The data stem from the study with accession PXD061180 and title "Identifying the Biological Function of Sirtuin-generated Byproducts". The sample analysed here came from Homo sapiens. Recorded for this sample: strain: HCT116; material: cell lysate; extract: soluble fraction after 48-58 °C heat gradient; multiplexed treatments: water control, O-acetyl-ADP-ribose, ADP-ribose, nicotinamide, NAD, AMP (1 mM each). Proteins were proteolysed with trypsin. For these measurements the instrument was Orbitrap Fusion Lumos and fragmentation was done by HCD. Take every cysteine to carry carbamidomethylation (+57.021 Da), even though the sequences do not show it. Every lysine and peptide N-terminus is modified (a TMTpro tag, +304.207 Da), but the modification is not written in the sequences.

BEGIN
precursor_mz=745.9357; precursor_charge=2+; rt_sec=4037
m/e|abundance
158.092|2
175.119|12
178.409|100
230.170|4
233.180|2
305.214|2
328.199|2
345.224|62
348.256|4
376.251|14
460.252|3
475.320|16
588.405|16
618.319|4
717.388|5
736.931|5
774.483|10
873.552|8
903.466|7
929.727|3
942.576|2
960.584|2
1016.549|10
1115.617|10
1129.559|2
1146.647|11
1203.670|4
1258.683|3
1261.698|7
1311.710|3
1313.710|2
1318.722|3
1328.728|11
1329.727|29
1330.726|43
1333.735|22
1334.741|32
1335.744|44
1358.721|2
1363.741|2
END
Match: AVLWVSADGLR
How sure: high
Molecular formula: C62[13C]7H112N16[15N]2O18; Monoisotopic mass: 1489.8578 Da; Mass error: -0.6 ppm; Backbone bonds with an ion: 10 of 10; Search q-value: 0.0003; Order not fixed by the main ion series: none
Fragment ions: y1-NH3 (158.09); y1 (175.12); whole tag (305.21); y3-NH3 (328.20); y3 (345.22); a1 (348.26); b1 (376.25); y4 (460.25); b2 (475.32); b3 (588.41); y6 (618.32); y7 (717.39); precursor-H2O 2+ (736.93); b4 (774.48); b5 (873.55); y8 (903.47); b6-H2O (942.58); b6 (960.58); y9 (1016.55); y10 (1115.62); b8 (1146.65); b9 (1203.67)